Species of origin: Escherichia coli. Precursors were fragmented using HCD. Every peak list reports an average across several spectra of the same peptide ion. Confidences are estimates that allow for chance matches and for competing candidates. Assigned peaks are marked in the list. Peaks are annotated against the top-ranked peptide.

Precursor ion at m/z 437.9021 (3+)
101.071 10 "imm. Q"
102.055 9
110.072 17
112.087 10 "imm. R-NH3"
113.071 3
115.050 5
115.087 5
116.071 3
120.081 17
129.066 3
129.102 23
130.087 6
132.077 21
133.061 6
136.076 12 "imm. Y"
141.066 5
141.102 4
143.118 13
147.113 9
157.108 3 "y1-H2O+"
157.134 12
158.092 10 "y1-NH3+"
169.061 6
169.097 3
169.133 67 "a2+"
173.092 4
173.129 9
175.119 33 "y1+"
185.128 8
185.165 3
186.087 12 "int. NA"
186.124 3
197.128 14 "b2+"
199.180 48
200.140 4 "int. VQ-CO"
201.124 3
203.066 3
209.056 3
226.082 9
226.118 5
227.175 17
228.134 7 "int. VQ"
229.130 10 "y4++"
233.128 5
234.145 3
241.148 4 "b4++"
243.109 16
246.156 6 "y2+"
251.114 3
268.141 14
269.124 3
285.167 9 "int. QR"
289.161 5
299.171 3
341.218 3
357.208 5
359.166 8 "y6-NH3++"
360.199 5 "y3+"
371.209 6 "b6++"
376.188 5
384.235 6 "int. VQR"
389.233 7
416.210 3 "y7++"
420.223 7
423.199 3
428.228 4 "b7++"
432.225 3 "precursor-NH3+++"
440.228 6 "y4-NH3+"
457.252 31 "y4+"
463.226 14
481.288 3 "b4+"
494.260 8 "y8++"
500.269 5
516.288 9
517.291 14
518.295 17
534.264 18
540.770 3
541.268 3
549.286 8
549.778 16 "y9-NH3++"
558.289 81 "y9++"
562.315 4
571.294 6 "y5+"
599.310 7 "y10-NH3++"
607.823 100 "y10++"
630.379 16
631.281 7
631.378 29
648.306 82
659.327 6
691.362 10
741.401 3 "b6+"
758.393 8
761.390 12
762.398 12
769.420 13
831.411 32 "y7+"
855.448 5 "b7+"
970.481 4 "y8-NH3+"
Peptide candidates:
1. PVQRPYNPNAR (confidence 99%)
Matched intensity: 45%; From protein: Dipeptide-binding protein (dppA, P23847); Order not fixed by the main ion series: P5-Y6